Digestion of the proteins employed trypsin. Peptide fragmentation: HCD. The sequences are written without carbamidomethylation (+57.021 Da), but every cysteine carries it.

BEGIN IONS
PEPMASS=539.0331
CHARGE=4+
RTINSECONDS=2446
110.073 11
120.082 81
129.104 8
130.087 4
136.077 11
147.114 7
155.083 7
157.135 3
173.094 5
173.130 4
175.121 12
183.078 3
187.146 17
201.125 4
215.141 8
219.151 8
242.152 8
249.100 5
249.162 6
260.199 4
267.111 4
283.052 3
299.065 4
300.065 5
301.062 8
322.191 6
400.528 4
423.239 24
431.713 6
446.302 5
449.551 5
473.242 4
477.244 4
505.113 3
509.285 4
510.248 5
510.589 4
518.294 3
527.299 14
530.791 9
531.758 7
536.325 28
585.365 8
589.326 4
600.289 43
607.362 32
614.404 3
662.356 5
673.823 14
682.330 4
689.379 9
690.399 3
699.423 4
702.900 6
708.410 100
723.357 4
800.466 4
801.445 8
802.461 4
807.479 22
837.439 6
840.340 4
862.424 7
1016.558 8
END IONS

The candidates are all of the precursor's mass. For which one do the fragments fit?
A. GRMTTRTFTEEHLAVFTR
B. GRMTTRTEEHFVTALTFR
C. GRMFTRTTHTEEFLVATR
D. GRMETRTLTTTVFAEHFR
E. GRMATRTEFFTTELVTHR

B

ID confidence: 99%
Peak identities:
| m/z | ion |
|---|---|
| 110.073 | imm. H |
| 120.082 | imm. F |
| 155.083 | int TA-H2O |
| 173.094 | int TA |
| 173.130 | int VT-CO |
| 175.121 | y1 |
| 187.146 | int LT-CO |
| 201.125 | int VT |
| 215.141 | int LT |
| 249.100 | int EH-H2O |
| 267.111 | int EH |
| 322.191 | y2 |
| 400.528 | b10+++ |
| 423.239 | y3 |
| 449.551 | b11+++ |
| 531.758 | b9++ |
| 536.325 | y4 |
| 600.289 | b10++ |
| 607.362 | y5 |
| 673.823 | b11++ |
| 690.399 | y6-H2O |
| 708.410 | y6 |
| 723.357 | b12++ |
| 807.479 | y7 |